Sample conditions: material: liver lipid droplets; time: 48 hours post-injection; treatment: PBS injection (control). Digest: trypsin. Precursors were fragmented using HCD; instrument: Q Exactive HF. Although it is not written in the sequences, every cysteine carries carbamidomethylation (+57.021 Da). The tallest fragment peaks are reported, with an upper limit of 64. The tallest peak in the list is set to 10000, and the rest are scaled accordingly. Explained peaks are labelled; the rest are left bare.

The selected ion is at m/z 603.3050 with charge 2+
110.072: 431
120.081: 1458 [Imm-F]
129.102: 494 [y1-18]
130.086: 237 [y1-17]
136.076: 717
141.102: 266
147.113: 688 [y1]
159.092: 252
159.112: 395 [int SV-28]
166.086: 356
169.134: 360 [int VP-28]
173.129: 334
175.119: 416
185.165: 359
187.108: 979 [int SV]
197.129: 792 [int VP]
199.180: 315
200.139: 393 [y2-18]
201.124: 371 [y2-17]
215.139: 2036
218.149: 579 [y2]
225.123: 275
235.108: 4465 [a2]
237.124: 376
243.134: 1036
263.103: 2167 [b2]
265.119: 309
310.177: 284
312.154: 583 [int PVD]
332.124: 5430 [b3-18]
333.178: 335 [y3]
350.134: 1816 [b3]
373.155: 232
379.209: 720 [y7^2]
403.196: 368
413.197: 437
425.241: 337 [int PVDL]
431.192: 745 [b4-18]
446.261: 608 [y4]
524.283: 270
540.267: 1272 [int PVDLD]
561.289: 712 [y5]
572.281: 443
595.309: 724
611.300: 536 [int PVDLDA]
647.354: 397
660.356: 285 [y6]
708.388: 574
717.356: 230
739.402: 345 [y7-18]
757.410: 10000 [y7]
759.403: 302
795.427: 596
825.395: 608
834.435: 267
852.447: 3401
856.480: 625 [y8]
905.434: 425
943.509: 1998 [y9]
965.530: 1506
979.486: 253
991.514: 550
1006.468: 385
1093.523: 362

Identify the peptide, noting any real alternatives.
DFSVPVDLDAK - confident, 99%